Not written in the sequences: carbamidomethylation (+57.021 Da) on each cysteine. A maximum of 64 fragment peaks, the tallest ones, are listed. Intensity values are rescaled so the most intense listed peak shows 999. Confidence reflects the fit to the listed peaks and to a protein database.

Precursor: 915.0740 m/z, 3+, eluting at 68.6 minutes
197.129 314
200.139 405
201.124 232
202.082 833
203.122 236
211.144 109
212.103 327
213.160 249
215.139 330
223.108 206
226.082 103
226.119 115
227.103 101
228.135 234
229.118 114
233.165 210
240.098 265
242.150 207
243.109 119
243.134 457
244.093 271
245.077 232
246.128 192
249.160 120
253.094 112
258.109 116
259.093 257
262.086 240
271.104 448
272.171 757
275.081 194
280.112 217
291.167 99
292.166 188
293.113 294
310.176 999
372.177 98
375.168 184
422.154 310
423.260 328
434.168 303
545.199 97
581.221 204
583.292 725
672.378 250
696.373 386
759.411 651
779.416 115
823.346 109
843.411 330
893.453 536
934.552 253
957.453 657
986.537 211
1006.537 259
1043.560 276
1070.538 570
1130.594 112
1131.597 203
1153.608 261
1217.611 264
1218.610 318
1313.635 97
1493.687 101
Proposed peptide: NSSYEELEQTANCFLNM(+15.99)LCIYK
Posterior probability: 0.99
Other possibilities: none found
Modified residues: oxidation on M17; Chemical formula: C117H179N29O41S3; Mass error: +1.0 ppm; Intensity explained: 47%; Bond coverage: 11 of 21; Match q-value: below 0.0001; Organism: Aliivibrio salmonicida; Neutral mass: 2742.200 Da; Order taken from the database: N1-S2, S3-E5, E6-L7, E8-C13, Y21-K22
Fragment ions:
310.18: y2
202.08: b2
583.29: y4
957.45: y7
1070.54: y8
893.45: y7-CH4SO
271.10: b3-H2O
696.37: y5
843.41: y6
423.26: y3
1218.61: y9 M+1
422.15: internal YEE
434.17: b4-H2O
1217.61: y9
1153.61: y9-CH4SO
1006.54: y8-CH4SO
581.22: b5
292.17: y2-H2O
375.17: internal LNM(+15.99)
779.42: y6-CH4SO
823.35: b7
372.18: internal EEL
1313.64: y10-CH4SO

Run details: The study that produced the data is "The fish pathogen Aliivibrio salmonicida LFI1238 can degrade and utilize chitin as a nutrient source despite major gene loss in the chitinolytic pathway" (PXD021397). The biological source of the sample is Aliivibrio salmonicida LFI1238. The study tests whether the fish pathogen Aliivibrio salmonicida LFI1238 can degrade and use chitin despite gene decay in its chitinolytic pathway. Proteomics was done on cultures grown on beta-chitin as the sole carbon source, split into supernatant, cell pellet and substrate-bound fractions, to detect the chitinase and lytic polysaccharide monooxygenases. Protease: trypsin. Setup: Q Exactive, HCD.